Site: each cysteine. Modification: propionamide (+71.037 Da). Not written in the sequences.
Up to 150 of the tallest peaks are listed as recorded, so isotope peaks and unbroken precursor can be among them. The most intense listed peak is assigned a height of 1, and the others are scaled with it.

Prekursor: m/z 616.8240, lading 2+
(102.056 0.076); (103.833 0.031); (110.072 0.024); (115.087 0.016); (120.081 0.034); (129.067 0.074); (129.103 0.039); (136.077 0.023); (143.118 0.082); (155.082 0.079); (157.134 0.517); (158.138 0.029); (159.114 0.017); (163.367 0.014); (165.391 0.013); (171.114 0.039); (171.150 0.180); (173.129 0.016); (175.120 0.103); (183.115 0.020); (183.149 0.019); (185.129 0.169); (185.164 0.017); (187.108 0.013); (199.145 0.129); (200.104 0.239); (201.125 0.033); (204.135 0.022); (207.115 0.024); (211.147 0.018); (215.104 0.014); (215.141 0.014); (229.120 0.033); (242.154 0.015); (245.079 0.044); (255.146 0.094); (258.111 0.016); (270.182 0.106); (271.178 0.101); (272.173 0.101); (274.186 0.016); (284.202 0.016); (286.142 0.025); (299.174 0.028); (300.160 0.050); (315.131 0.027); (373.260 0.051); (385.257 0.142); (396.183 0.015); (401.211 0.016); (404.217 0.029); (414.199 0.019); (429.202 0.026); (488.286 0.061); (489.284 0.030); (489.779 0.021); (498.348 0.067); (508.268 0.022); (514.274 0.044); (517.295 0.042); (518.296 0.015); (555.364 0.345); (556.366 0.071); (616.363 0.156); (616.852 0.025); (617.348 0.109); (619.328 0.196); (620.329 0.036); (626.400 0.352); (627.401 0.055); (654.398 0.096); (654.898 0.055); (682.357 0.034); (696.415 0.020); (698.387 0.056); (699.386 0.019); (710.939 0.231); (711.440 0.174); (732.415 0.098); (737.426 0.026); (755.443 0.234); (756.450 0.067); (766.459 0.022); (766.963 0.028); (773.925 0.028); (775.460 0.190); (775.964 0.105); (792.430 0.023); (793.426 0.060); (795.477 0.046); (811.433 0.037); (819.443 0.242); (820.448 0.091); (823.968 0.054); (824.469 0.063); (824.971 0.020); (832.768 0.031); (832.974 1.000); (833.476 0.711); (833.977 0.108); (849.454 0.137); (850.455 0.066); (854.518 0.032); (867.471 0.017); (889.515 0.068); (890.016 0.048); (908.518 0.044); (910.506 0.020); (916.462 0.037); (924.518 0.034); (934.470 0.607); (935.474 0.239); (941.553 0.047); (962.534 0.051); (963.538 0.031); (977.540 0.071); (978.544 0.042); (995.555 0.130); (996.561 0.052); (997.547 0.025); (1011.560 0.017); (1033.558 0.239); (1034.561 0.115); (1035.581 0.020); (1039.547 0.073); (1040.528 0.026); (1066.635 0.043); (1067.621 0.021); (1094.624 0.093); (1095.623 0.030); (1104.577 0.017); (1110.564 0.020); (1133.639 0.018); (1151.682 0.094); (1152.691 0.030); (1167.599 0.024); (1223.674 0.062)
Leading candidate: AGAVDSIMDVVR 0.99
Modifications: none
Chemical formula: C51H89N15O18S
Monoisotopic mass: 1231.6231 Da
Cleavages seen: 10 of 11
Residues the ladder does not order: A1-G2
Fragment matches:
m/z 129.07: b2
m/z 175.12: y1
m/z 200.10: b3
m/z 271.18: a4
m/z 274.19: y2
m/z 286.14: int AVD
m/z 299.17: b4
m/z 373.26: y3
m/z 414.20: b5
m/z 488.29: y4
m/z 508.27: y9-18(2+)
m/z 619.33: y5
m/z 620.33: y5 isotope
m/z 732.42: y6
m/z 819.44: y7
m/z 820.45: y7 isotope
m/z 916.46: y8-18
m/z 934.47: y8
m/z 935.47: y8 isotope
m/z 1104.58: y10
Further peaks fit a co-eluting peptide: VVALGFQLAEGK, 2+, precursor 616.36. Ions: b2 199.15, y2 204.14, b3 270.18, y4 404.22, y7 792.43, y8 849.45, y9 962.53

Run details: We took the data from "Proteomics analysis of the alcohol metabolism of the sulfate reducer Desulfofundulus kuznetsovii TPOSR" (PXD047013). Sampled organism(s): Desulfofundulus sp. TPOSR. Recorded for this sample: strain: TPOSR (DSM 110707); genome: GCF_011393055.1; material: cells; treatment: lactate (20 mM) as electron donor; time: mid-exponential phase. The digestion used trypsin. MS instrument: Orbitrap Exploris 480 | fragmentation: HCD.